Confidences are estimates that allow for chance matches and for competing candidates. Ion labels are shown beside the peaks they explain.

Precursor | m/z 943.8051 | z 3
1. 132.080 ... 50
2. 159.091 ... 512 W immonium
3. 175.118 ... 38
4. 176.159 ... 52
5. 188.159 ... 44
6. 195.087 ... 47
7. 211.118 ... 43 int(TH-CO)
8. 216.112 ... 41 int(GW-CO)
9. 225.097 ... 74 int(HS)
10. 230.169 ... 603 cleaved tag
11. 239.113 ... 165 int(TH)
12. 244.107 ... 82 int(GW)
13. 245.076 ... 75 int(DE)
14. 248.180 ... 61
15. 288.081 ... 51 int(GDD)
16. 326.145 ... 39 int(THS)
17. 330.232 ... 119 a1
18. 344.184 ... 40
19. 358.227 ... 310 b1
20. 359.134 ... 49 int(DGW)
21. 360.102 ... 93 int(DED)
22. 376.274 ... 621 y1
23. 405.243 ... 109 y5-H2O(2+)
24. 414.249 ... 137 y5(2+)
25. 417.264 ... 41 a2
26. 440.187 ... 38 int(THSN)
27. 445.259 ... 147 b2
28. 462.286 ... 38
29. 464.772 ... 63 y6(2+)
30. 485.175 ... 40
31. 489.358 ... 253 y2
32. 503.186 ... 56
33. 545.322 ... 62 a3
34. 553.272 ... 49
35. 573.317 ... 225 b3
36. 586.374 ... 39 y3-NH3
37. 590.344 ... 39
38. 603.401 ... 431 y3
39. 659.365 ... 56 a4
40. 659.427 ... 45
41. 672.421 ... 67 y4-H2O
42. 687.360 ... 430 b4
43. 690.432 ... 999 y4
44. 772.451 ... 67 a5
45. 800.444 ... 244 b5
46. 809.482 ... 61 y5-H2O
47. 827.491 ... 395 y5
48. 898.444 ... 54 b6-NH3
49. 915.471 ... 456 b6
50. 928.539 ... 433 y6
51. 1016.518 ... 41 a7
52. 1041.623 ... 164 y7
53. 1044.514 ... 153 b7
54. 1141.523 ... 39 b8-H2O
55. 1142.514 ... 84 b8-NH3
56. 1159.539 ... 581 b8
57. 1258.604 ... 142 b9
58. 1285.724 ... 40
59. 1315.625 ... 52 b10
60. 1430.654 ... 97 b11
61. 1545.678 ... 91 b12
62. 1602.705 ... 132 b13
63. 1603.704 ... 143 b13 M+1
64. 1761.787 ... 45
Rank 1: [+229.1629]-QSQNLDEDVGDDGWITHSNIK[+229.1629]
Probability correct: 99%
Modifications: a TMT 6/10/11-plex tag on the N-terminus and a TMT 6/10/11-plex tag on K21; Monoisotopic mass: 2828.3983 Da; Precursor mass error: -1.7 ppm; Share of listed intensity explained: 93%; Bond coverage: 20 of 20; Protein's organism: Drosophila melanogaster

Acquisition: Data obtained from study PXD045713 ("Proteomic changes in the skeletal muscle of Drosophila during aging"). The biological source of the sample is Drosophila melanogaster. Sample details: run type: fraction series; strain: w1118; material: thorax (skeletal muscle), male; mixed conditions: age 1 week and 8 weeks; fraction: 4. Digestion enzyme: trypsin. Precursors were fragmented using HCD; instrument: Orbitrap Fusion.